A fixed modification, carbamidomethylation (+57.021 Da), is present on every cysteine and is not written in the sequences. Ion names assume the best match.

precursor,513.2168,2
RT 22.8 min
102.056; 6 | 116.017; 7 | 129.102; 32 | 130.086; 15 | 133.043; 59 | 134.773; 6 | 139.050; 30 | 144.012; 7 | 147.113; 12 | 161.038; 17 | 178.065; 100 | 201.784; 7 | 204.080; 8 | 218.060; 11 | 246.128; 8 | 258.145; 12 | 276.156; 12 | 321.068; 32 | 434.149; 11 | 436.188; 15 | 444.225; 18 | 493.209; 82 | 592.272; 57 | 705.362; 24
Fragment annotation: 147.11: y1 | 276.16: y2 | 436.19: y3 | 493.21: y4 | 592.27: y5 | 705.36: y6 | 321.07: b2 | 434.15: b3 | 129.10: y1-H2O | 130.09: y1-NH3 | 258.15: y2-H2O | 133.04: a1 | 218.06: internal GC | 102.06: Imm-E
Peptide call: CCIVGCEK
Certainty: 0.99
Alternative assignments: none
Modified residues: only the fixed ones | Molecular formula: C39H68N12O14S3 | Monoisotopic mass: 1024.4140 Da | Share of listed intensity explained: 65% | Cleavages seen: 6 of 7 | Residues the ladder does not order: none

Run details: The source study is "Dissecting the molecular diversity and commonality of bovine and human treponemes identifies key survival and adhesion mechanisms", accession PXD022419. Sample conditions: material: cell pellet. Cleaved with trypsin. Measurements were performed with Q Exactive as the instrument.